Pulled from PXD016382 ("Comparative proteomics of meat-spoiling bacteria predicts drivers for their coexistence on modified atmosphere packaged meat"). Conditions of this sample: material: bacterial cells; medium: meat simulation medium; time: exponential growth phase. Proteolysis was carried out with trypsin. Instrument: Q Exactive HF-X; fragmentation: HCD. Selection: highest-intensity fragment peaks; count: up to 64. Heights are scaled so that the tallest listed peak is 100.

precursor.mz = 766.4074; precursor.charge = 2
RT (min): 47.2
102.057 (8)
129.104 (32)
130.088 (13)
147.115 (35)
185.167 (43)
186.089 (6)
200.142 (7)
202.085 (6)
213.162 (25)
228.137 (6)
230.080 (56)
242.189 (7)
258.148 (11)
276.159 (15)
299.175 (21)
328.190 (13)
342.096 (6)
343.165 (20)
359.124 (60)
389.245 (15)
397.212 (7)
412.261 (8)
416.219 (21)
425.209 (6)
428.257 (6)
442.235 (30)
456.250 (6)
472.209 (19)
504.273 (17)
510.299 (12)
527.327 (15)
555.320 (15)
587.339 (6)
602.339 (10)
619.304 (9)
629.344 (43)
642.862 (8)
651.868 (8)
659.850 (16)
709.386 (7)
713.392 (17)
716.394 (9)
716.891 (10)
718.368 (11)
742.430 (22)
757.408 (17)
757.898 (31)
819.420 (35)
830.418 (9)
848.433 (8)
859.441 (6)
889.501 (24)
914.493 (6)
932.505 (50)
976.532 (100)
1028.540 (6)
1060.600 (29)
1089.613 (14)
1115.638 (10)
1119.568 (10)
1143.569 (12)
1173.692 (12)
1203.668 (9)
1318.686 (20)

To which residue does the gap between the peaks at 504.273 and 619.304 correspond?
Gap: 115.031 | Match: aspartate (D) | Residue mass: 115.027

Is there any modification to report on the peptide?
None.

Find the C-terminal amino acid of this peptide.
Lysine, symbol K.

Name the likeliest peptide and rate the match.
NDELKLTVDDLEK
Confidence in the match: secure, 99%

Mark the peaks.
| m/z | ion |
|---|---|
| 147.115 | y1 +K |
| 276.159 | y2 +E |
| 389.245 | y3 +L |
| 504.273 | y4 +D |
| 619.304 | y5 +D |
| 718.368 | y6 +V |
| 819.420 | y7 +T |
| 932.505 | y8 +L |
| 1060.600 | y9 +K |
| 1173.692 | y10 +L |
| 651.868 | y11++ +E |
| 709.386 | y12++ +D |
| 230.080 | b2 +ND |
| 359.124 | b3 +E |
| 472.209 | b4 +L |
| 713.392 | b6 +KL |
| 1028.540 | b9 +TVD |
| 1143.569 | b10 +D |
| 129.104 | y1-H2O |
| 130.088 | y1-NH3 |
| 258.148 | y2-H2O |
| 914.493 | y8-H2O |
| 642.862 | y11-H2O++ |
| 342.096 | b3-NH3 |
| 202.085 | a2 |
| 757.898 | precursor-NH3++ |
| 242.189 | internal LK |
| 102.057 | imm E |
Probable second peptide in the scan: VLDNISFIGRPGDK, 2+, precursor 765.93. Ions: b2 213.162, b3 328.190, y4 416.219, b4 442.235, b5 555.320, y6 629.344, y7 742.430, y8 889.501, y9 976.532, y10 1089.613, b10 1115.638, y11 1203.668, y12 1318.686